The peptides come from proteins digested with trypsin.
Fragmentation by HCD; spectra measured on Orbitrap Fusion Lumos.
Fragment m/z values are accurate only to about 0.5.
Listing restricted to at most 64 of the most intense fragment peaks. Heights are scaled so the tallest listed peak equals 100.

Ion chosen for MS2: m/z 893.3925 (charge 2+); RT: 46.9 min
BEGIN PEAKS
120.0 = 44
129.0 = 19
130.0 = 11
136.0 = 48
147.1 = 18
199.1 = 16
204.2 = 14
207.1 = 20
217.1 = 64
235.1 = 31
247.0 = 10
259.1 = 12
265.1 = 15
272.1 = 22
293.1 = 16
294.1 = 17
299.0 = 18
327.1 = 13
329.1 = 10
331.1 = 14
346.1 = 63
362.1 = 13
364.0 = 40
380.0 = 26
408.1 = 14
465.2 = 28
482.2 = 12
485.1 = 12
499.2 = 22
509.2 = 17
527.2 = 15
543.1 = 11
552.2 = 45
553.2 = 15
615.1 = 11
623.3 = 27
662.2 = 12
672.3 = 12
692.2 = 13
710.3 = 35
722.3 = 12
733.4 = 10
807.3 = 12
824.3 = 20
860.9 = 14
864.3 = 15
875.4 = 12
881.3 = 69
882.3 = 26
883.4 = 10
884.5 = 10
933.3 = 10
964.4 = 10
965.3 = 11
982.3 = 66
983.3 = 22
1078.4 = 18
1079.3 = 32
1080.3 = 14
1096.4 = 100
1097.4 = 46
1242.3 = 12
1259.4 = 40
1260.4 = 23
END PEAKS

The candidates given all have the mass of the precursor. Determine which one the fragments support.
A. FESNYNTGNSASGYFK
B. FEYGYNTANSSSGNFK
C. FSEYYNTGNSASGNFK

C, peptide FSEYYNTGNSASGNFK. Matched b and y ions per candidate: 4 for A, 6 for B and 15 for C.

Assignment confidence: firm, 99%
Annotation: y1 147.1, y2 294.1, y3 408.1, y4 465.2, y5 552.2, y6 623.3, y7 710.3, y8 824.3, y9 881.3, y10 982.3, y11 1096.4, y12 1259.4, b2 235.1, b3 364.0, b4 527.2, y1-18 129.0, y8-17 807.3, y9-17 864.3, y10-18 964.4, y10-17 965.3, b2-18 217.1, b3-18 346.1, b4-18 509.2, a2 207.1, a4 499.2, a5 662.2, imm Y 136.0, y5 iso1 553.2, y9 iso1 882.3, y10 iso1 983.3, y11 iso1 1097.4, y12 iso1 1260.4